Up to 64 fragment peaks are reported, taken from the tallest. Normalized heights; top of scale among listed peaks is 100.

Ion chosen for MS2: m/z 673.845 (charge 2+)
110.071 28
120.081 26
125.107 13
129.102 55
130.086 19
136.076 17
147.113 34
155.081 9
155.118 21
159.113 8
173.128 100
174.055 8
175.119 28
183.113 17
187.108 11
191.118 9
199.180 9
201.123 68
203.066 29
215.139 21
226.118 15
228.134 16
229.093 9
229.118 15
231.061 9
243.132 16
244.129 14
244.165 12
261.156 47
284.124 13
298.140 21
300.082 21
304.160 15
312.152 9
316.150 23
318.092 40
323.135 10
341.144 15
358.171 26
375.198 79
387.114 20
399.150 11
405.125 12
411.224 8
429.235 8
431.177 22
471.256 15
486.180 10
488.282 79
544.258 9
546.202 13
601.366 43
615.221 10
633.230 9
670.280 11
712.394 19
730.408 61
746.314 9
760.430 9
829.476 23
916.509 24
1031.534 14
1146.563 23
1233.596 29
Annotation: y1 at 147.11; y2 at 261.16; y3 at 375.20; y4 at 488.28; y5 at 601.37; y6 at 730.41; y7 at 829.48; y8 at 916.51; y9 at 1031.53; y10 at 1146.56; y11 at 1233.60; b2 at 201.12; b3 at 316.15; b4 at 431.18; b7 at 746.31; y1-H2O at 129.10; y1-NH3 at 130.09; y2-NH3 at 244.13; y3-NH3 at 358.17; y4-NH3 at 471.26; y6-H2O at 712.39; b2-H2O at 183.11; b3-H2O at 298.14; a2 at 173.13; int. SV-CO at 159.11; int. SV at 187.11; int. SD at 203.07; int. EI-CO at 215.14; int. LN at 228.13; int. NN at 229.09; int. VE at 229.12; int. DD at 231.06; int. EI at 243.13; int. SDD-H2O at 300.08; int. SDD at 318.09; int. SDDS at 405.13; int. SVEI at 429.24
Likeliest peptide: LSDDSVEILNNK
Match confidence: 99%
Mods: none
Formula: C56H95N15O23
Calculated monoisotopic mass: 1345.6725 Da
Intensity explained: 74%
Cleavages seen: 11 of 11
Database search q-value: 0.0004
Precursor neutral mass: 1345.675 Da

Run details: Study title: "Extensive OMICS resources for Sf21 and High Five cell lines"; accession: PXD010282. Organisms in this study: Spodoptera frugiperda and Trichoplusia ni. Sample details: strain: Sf21; material: cells; extract: tryptic peptides, high pH reversed-phase prefractionated; method: MaxQuant Andromeda peak list, HCD FTMS. For digestion, trypsin was used. Fragment peaks have been charge-reduced to 1+ wherever their charge could be determined.